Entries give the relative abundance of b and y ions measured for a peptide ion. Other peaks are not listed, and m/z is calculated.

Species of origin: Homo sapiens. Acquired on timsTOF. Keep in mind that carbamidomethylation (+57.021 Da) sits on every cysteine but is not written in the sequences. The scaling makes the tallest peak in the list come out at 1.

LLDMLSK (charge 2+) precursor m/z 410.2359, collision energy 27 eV
234.145 <1.000> <y(2)>
593.296 <0.986> <y(5)>
478.269 <0.837> <y(4)>
347.229 <0.653> <y(3)>
342.202 <0.279> <b(3)>
706.380 <0.265> <y(6)>

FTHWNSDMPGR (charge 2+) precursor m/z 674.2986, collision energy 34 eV
386.182 <1.000> <b(3)>
329.193 <0.825> <y(3)>
776.336 <0.565> <y(7)>
888.363 <0.565> <b(7)>
460.234 <0.554> <y(4)>
962.415 <0.554> <y(8)>
1019.404 <0.548> <b(8)>
1200.521 <0.497> <y(10)>
662.293 <0.486> <y(6)>
575.261 <0.469> <y(5)>
572.262 <0.458> <b(4)>
1099.474 <0.390> <y(9)>
773.337 <0.373> <b(6)>
686.305 <0.356> <b(5)>

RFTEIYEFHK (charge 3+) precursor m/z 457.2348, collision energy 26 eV
723.346 <1.000> <y(5)>
534.267 <0.731> <b(4)>
647.351 <0.670> <b(5)>
560.283 <0.602> <y(4)>
431.240 <0.526> <y(3)>
1086.526 <0.402> <b(8)>
284.172 <0.398> <y(2)>
965.473 <0.364> <y(7)>
362.177 <0.330> <y(5)^2>
810.414 <0.322> <b(6)>
405.224 <0.299> <b(3)>
836.430 <0.269> <y(6)>
418.719 <0.148> <y(6)^2>
939.457 <0.121> <b(7)>
543.766 <0.110> <b(8)^2>

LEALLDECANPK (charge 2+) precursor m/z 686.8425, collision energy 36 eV
833.346 <1.000> <y(7)>
718.319 <0.569> <y(6)>
314.171 <0.556> <b(3)>
427.255 <0.514> <b(4)>
540.339 <0.495> <b(5)>
1259.594 <0.495> <y(11)>
1059.514 <0.481> <y(9)>
946.430 <0.375> <y(8)>
244.166 <0.319> <y(2)>
243.134 <0.306> <b(2)>
589.276 <0.301> <y(5)>
429.246 <0.287> <y(4)>
1130.551 <0.162> <y(10)>

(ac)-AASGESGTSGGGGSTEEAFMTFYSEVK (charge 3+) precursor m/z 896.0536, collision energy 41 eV
1004.476 <1.000> <y(8)>
625.319 <0.871> <y(5)>
462.256 <0.667> <y(4)>
948.920 <0.574> <y(18)^2>
272.124 <0.491> <b(3)>
1151.544 <0.481> <y(9)>
873.435 <0.454> <y(7)>
772.388 <0.444> <y(6)>
1114.986 <0.435> <y(22)^2>
920.409 <0.431> <y(17)^2>
545.220 <0.421> <b(6)>
458.188 <0.356> <b(5)>
602.242 <0.352> <b(7)>
1208.018 <0.343> <y(24)^2>
1251.534 <0.282> <y(25)^2>
329.146 <0.269> <b(4)>
375.224 <0.264> <y(3)>
703.289 <0.245> <b(8)>
1351.624 <0.218> <y(11)>
1042.959 <0.213> <y(20)^2>
1222.581 <0.171> <y(10)>
1535.609 <0.171> <b(18)>
863.387 <0.162> <y(15)^2>
1071.470 <0.157> <y(21)^2>